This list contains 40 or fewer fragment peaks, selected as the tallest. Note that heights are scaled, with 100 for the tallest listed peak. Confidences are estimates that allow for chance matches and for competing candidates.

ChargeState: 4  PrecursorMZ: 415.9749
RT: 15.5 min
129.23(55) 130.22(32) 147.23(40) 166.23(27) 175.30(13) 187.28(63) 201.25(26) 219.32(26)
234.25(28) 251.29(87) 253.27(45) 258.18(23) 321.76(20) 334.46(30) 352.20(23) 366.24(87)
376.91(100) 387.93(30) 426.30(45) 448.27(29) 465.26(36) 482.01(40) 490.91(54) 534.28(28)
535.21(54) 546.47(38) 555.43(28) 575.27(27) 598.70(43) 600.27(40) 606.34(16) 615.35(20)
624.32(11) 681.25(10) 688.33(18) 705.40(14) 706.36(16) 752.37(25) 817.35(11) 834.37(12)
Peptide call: LHDVSEEVHRALQK [99%]
Molecular formula: C71H117N23O23 | Matched intensity: 51% | Cleavages seen: 9 of 13 | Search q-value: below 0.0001 | Order not fixed by the main ion series: L1-H2, R10-Q13
Annotation:
  376.91 y6(2+)
  251.29 b2
  366.24 b3
  129.23 y1-18
  490.91 y8(2+)
  426.30 y7(2+)
  598.70 y10(2+)
  147.23 y1
  465.26 b4
  555.43 y9(2+)
  534.28 b5-18
  752.37 y6
  258.18 y2-17
  615.35 y5
  706.36 y12(2+)
  681.25 b6

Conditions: Proteolysis: trypsin. Acquisition: HCD on Orbitrap Fusion. MS2 resolution: low (0.5 m/z tolerance).